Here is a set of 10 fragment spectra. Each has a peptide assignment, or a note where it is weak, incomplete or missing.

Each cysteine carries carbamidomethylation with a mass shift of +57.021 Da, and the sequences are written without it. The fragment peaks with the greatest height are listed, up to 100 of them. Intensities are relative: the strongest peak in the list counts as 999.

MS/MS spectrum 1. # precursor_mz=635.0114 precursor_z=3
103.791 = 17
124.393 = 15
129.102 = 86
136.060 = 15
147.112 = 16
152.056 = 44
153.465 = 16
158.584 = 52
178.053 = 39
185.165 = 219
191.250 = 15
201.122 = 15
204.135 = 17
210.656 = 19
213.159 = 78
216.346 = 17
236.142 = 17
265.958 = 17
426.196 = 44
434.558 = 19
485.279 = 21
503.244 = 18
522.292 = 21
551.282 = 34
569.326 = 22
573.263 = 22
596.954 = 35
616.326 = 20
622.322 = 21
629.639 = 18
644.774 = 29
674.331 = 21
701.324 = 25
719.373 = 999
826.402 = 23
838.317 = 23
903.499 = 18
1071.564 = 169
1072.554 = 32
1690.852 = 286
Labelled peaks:
147.112: y1
551.282: y4
622.322: y5
719.373: y6
903.499: y8
1690.852: y16
213.159: b2
569.326: b6
1071.564: b11
129.102: y1-H2O
185.165: a2
426.196: internal PAEQ
573.263: internal PAEQF
Peptide: LVDAGLKSESAIPAEQFK, probability 90%
Modifications: none
Calculated monoisotopic mass: 1902.0098 Da
Error: +1.3 ppm
Bond coverage: 8 of 17
Precursor neutral mass: 1902.012 Da
Stretches of unproven order: L1-V2, D3-L6, K7-S10, E15-F17

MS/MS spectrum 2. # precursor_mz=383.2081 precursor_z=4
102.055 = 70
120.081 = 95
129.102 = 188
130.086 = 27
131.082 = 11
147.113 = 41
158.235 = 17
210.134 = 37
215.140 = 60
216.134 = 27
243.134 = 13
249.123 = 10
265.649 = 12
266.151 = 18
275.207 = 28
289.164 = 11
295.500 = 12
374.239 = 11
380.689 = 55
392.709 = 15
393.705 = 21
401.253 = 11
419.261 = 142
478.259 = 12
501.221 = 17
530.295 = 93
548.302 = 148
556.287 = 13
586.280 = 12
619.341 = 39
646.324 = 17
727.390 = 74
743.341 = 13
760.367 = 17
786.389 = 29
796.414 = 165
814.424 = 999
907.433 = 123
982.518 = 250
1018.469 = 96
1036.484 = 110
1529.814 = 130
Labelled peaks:
147.113: y1
275.207: y2
419.261: y4
210.134: y4++
548.302: y5
619.341: y6
727.390: b6
814.424: b7
982.518: b9
556.287: b10++
129.102: y1-H2O
130.086: y1-NH3
401.253: y4-H2O
530.295: y5-H2O
265.649: y5-H2O++
393.705: y8-NH3++
796.414: b7-H2O
1529.814: parent
216.134: internal SK
102.055: Imm-E
Peptide: M[Oxidation]RLNT[Dehydrated]LSPAEGSKK, probability 70%; M[Oxidation]RLNTLS[Dehydrated]PAEGSKK, probability 15%
The site of the modification is ambiguous.
Precursor neutral mass: 1528.803 Da

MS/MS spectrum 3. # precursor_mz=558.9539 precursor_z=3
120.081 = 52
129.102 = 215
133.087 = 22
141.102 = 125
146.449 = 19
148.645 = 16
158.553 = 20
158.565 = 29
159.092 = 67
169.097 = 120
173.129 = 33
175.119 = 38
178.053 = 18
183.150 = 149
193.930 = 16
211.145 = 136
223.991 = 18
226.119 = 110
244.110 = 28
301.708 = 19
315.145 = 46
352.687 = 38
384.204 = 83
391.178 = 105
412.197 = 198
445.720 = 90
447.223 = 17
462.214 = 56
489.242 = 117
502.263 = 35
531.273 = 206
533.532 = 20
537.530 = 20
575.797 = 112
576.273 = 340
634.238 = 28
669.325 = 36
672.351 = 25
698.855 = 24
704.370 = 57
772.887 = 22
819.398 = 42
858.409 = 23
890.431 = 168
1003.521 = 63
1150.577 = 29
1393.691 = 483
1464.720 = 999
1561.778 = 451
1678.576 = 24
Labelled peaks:
175.119: y1
489.242: y5
576.273: y6
704.370: y7
352.687: y7++
819.398: y8
890.431: y9
445.720: y9++
1003.521: y10
502.263: y10++
1150.577: y11
575.797: y11++
1393.691: y13
1464.720: y14
1561.778: y15
211.145: b2
672.351: b6
772.887: y15-NH3++
183.150: a2
141.102: internal PA-CO
169.097: internal PA
226.119: internal PAG
244.110: internal GW
315.145: internal AGW
391.178: internal GWF
412.197: internal PAGW
447.223: internal FIAD
462.214: internal AGWF
120.081: Imm-F
159.092: Imm-W
Peptide: LPAGWFIADKSGAGER, probability 90%
Modifications: none
Calculated monoisotopic mass: 1673.8526 Da
Error: -7.6 ppm
Bond coverage: 11 of 15
Precursor neutral mass: 1673.840 Da
Stretches of unproven order: G4-W5, G12-E15

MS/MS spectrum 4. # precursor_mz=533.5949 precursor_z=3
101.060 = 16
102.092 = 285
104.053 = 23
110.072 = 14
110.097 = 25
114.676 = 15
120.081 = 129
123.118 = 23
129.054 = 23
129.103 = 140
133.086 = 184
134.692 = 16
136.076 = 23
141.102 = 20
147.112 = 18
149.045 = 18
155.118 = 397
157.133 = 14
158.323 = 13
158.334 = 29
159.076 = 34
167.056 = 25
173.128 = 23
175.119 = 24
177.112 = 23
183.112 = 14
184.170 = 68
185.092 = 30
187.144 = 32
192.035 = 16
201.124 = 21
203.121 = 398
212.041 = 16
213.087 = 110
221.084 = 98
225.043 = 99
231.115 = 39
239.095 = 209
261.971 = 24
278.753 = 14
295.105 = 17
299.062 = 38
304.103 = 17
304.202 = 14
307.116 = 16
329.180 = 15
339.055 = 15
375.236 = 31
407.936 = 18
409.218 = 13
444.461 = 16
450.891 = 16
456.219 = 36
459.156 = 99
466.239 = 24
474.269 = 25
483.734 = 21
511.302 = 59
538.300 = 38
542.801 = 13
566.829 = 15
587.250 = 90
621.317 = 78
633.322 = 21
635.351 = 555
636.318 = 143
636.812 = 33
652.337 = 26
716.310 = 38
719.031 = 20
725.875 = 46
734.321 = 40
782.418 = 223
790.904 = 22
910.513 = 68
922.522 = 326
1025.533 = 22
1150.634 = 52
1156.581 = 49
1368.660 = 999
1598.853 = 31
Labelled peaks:
175.119: y1
375.236: y3
538.300: y4
635.351: y5
782.418: y6
910.513: y7
1025.533: y8
1156.581: y9
636.318: y10++
1368.660: y11
231.115: b2
203.121: a2
173.128: internal TV-CO
183.112: internal TV-H2O
185.092: internal PD-CO
201.124: internal TV
213.087: internal PD
459.156: internal PDMD
587.250: internal PDMDK
734.321: internal PDMDKF
104.053: Imm-M
120.081: Imm-F
136.076: Imm-Y
Peptide: VMPDMDKFPYTVR, probability 99%
Modifications: none
Calculated monoisotopic mass: 1597.7633 Da
Error: -0.3 ppm
Bond coverage: 10 of 12
Precursor neutral mass: 1597.763 Da
Stretches of unproven order: V1-M2, T11-V12

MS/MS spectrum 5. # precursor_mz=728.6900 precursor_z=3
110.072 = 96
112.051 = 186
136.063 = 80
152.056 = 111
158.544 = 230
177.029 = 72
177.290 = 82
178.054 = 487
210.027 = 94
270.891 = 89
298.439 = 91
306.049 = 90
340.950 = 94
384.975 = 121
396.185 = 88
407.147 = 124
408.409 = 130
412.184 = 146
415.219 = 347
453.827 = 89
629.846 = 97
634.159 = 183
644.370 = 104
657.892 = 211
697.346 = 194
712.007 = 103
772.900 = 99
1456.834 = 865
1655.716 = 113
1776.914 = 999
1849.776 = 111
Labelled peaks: none made
Peptide: not identified
Precursor neutral mass: 2183.048 Da

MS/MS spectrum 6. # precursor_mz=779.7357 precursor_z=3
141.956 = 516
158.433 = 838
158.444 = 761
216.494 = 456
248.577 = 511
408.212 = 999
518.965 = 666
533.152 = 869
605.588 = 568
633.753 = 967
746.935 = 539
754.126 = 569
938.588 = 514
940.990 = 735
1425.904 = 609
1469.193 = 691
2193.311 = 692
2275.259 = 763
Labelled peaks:
940.990: y16++
Peptide: ELVN[Deamidated]M[Oxidation]IVAQRNYQSNAQTIK, probability 25%; ELVNM[Oxidation]IVAQRNYQSNAQTIK isolated at M+1, probability 5%
A deamidated peptide is hard to tell from a heavier isotope of the unmodified one.
Precursor neutral mass: 2336.185 Da

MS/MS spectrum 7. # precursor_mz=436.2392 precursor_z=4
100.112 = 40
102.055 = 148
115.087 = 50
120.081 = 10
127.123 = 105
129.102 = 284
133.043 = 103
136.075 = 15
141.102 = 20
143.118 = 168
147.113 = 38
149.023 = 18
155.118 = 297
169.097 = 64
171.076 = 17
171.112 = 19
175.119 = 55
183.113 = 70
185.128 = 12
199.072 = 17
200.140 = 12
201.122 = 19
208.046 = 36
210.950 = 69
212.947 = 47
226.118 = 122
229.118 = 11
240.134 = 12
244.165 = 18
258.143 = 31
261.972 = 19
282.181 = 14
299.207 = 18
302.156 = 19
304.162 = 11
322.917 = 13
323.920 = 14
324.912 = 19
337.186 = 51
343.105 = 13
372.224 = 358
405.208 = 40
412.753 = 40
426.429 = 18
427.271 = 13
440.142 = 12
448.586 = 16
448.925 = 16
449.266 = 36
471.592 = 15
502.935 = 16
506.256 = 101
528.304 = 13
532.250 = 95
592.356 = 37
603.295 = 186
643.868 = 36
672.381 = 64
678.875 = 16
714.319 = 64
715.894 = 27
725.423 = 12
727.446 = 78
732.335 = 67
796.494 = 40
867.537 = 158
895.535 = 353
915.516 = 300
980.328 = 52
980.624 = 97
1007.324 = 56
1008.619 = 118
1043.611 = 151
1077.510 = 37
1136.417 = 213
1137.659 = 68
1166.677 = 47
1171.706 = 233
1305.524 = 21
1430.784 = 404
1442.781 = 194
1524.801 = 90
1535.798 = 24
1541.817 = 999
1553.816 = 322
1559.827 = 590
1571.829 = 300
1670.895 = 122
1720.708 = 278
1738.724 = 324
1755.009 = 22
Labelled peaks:
147.113: y1
372.224: y3
532.250: y4
603.295: y5
732.335: y6
299.207: b3
727.446: b7
412.753: b8++
895.535: b9
1008.619: b10
1137.659: b11
129.102: y1-H2O
258.143: y2-NH3
714.319: y6-H2O
282.181: b3-NH3
141.102: b3-H2O++
867.537: a9
980.624: a10
102.055: Imm-E
133.043: Imm-C(cam)
Peptide: KVAKSNVPALEACPQK isolated at M+2, probability 90%
Modifications: only the fixed ones
Calculated monoisotopic mass: 1738.9400 Da
Bond coverage: 9 of 15
Precursor neutral mass: 1740.928 Da (M+2 peak)
Stretches of unproven order: K1-A3, K4-V7, P14-Q15

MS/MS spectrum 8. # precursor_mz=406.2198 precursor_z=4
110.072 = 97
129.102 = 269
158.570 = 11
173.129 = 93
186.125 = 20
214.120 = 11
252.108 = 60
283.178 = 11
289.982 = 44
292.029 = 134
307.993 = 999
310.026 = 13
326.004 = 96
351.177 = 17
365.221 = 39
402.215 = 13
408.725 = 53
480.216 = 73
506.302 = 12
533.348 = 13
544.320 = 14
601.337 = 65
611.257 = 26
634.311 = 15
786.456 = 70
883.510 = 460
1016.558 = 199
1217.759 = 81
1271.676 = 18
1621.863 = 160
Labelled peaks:
544.320: y5
601.337: y6
365.221: y7++
786.456: y8
883.510: y9
506.302: y10++
1271.676: y12
252.108: b2
351.177: b3
480.216: b4
611.257: b5
1621.863: parent
283.178: internal KPG
110.072: Imm-H
Peptide: HNVEMKPGKGGQLAR, probability 99%
Modifications: none
Calculated monoisotopic mass: 1620.8518 Da
Error: -1.1 ppm
Bond coverage: 9 of 14
Precursor neutral mass: 1620.850 Da
Stretches of unproven order: H1-N2, G11-R15

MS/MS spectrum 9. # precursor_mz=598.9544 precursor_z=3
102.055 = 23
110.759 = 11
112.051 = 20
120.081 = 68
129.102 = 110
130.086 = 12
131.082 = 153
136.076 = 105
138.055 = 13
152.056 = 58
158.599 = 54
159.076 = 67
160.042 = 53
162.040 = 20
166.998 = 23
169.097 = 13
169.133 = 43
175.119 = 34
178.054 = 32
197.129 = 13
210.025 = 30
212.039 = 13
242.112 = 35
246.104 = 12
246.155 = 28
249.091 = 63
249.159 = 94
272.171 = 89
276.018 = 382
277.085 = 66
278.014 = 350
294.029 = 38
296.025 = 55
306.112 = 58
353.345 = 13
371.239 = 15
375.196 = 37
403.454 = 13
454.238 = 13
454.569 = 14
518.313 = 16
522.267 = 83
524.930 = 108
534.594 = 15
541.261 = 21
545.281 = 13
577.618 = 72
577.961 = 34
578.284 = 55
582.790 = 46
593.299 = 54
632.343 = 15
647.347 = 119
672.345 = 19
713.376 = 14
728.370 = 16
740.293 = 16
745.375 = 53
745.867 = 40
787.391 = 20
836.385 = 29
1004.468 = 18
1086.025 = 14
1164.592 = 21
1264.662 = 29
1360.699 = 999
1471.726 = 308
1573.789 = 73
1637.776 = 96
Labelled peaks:
175.119: y1
272.171: y2
371.239: y3
518.313: y4
647.347: y5
582.790: y9++
1360.699: y11
745.375: y12++
159.076: b2
306.112: b3
672.345: y11-NH3++
1471.726: y12-H2O
242.112: b3-CH4SO
131.082: a2
577.618: parent-CH4SO+++
169.133: internal PV-CO
197.129: internal PV
249.091: internal M[Oxidation]E-CO
277.085: internal M[Oxidation]E
102.055: Imm-E
120.081: Imm-F
Peptide: SAM[Oxidation]EPVW[Dioxidation]NGKEFVPR, probability 85%
Modifications: oxidation on M3 and dioxidation on W7
Calculated monoisotopic mass: 1793.8407 Da
Error: +0.4 ppm
Bond coverage: 9 of 14
Precursor neutral mass: 1793.841 Da
Stretches of unproven order: S1-A2, P5-V6, W7-K10

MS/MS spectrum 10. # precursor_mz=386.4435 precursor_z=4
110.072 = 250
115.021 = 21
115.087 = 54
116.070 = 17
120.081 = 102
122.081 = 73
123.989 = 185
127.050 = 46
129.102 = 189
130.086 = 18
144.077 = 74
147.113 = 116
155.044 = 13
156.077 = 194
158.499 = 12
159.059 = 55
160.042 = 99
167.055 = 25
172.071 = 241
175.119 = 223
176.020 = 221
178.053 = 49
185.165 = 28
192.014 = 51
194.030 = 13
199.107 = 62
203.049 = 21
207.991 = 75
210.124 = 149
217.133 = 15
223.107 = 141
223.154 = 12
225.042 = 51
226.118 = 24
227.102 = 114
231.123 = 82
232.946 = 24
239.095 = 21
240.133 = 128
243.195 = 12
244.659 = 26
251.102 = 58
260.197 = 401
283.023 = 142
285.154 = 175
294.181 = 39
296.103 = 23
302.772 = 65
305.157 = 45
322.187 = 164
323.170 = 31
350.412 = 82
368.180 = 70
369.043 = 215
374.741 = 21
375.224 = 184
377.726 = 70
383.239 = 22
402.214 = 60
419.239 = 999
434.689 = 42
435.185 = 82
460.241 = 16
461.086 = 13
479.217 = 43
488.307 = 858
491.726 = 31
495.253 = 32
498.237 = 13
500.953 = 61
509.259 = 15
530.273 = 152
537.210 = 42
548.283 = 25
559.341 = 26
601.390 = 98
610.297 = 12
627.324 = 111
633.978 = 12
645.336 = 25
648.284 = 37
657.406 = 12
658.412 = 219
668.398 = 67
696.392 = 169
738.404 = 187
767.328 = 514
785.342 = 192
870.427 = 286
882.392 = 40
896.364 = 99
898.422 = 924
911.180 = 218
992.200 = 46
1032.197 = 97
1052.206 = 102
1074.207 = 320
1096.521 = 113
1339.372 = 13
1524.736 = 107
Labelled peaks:
175.119: y1
322.187: y2
419.239: y3
210.124: y3++
548.283: y4
645.336: y5
323.170: y5++
648.284: b5
785.342: b6
898.422: b7
498.237: b8++
305.157: y2-NH3
402.214: y3-NH3
530.273: y4-H2O
627.324: y5-H2O
767.328: b6-H2O
870.427: a7
110.072: Imm-H
120.081: Imm-F
Peptide: M[Oxidation]E[Dehydrated]NFKHLPEPFR, probability 85%
Modifications: oxidation on M1 and dehydration on E2
Calculated monoisotopic mass: 1541.7449 Da
Error: -0.0 ppm
Bond coverage: 7 of 11
Precursor neutral mass: 1541.745 Da
Stretches of unproven order: M1-K5

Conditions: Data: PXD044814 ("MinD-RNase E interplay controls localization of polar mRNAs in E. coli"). Organism(s): Escherichia coli. The enzyme used for digestion was trypsin. Mass spectrometer used: Q Exactive Plus. Where isotope peaks gave a fragment's charge, it was converted to its singly charged m/z.